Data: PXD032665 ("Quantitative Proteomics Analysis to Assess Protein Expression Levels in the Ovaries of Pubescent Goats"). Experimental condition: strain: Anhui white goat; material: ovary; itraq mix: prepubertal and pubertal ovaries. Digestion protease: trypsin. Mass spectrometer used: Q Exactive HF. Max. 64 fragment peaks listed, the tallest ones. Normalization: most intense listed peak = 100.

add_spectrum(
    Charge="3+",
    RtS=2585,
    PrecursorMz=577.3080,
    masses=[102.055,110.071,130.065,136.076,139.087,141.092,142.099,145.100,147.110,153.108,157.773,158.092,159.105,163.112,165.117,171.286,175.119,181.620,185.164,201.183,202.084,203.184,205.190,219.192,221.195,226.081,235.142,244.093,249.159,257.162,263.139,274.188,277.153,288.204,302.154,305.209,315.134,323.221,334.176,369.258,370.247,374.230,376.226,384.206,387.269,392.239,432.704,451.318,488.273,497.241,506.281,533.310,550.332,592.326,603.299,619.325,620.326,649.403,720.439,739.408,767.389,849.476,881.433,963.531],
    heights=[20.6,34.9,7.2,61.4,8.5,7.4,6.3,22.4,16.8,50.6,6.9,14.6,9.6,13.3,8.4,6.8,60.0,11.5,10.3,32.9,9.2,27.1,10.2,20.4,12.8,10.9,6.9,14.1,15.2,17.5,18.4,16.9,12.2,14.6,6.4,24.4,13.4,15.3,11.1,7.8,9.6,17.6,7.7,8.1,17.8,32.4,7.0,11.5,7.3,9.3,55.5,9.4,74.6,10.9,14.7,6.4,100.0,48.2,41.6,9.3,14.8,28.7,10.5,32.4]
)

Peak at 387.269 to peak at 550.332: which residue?
Measured gap 163.063 versus residue mass 163.063: a match to tyrosine (Y).

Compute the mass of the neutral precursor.
Neutral mass = 3 × (m/z − 1.00728) = 1728.902 Da.

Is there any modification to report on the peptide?
Yes, this peptide carries an iTRAQ 8-plex tag on the N-terminus.

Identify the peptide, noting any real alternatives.
1. [iTRAQ8plex]-SNNFNEAVYLVR, confident, 99%

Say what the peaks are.
imm(E) = 102.055, imm(Y) = 136.076, y1-NH3 = 158.092, y1 = 175.119, int(NE-H2O) = 226.081, int(VY-CO) = 235.142, int(NE) = 244.093, int(YL-CO) = 249.159, y2-NH3 = 257.162, int(VY) = 263.139, y2 = 274.188, int(YL) = 277.153, tag ion = 305.209, int(AVY) = 334.176, y3-H2O = 369.258, y3-NH3 = 370.247, y3 = 387.269, b1 = 392.239, b2-H2O = 488.273, b2 = 506.281, y4-NH3 = 533.310, y4 = 550.332, a3 = 592.326, b3-NH3 = 603.299, b3 = 620.326, y5 = 649.403, y6 = 720.439, b4 = 767.389, y7 = 849.476, b5 = 881.433, y8 = 963.531

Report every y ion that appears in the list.
y1, y2, y3, y4, y5, y6, y7 and y8.

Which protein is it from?
Nuclear cap-binding protein subunit 1 (NCBP1, A0A452FCH8), residues 123 to 134 (not unique: other genes encoding it, 2).